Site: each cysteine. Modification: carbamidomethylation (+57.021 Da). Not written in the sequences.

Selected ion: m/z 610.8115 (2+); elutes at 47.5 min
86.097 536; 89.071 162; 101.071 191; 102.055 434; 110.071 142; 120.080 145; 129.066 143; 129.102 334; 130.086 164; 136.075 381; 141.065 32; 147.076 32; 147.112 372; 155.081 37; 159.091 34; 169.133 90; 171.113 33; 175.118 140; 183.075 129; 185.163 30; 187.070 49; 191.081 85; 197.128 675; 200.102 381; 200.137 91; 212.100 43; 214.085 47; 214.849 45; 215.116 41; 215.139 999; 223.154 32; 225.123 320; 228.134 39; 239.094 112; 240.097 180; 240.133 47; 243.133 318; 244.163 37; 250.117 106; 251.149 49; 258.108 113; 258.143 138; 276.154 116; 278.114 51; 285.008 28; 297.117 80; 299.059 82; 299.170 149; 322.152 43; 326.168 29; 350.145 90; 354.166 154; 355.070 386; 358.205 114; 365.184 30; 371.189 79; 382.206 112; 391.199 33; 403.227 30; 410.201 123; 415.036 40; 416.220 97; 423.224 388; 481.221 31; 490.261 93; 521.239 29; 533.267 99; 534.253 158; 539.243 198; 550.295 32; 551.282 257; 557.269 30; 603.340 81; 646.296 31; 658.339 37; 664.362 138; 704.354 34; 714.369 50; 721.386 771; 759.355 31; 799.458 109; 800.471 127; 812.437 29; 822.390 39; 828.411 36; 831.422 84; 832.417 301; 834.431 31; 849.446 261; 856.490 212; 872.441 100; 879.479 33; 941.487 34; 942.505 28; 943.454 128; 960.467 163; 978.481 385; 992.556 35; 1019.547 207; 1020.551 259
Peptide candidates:
1) ELEQGLQFEK (confidence 99%)
Monoisotopic mass: 1219.6085 Da | Error: -0.0 ppm | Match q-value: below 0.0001 | Protein: Uncharacterized protein (A0A7M7QNT7) | Position in protein: 94-103 | Organism: Nasonia vitripennis | Precursor neutral mass: 1219.608 Da
Ion assignments:
86.10,immonium L/I
101.07,immonium Q
102.06,a1
120.08,immonium F
129.10,y1-18
130.09,y1-17
147.11,y1
171.11,internal GL
215.14,a2
225.12,b2-18
240.10,internal EQ-18
243.13,b2
258.11,internal EQ
258.14,y2-18
276.15,y2
299.17,internal QGL
354.17,b3-18
371.19,internal LEQ
416.22,y7-18^2
423.22,y3
533.27,y4-18
534.25,y4-17
539.24,b5-18
551.28,y4
664.36,y5
704.35,y6-17
721.39,y6
831.42,y7-18
832.42,y7-17
849.45,y7
960.47,y8-18
978.48,y8

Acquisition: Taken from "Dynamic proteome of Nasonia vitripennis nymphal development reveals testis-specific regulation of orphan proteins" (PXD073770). Source organism: Nasonia vitripennis. The digestion used trypsin. These spectra were measured on Q Exactive HF.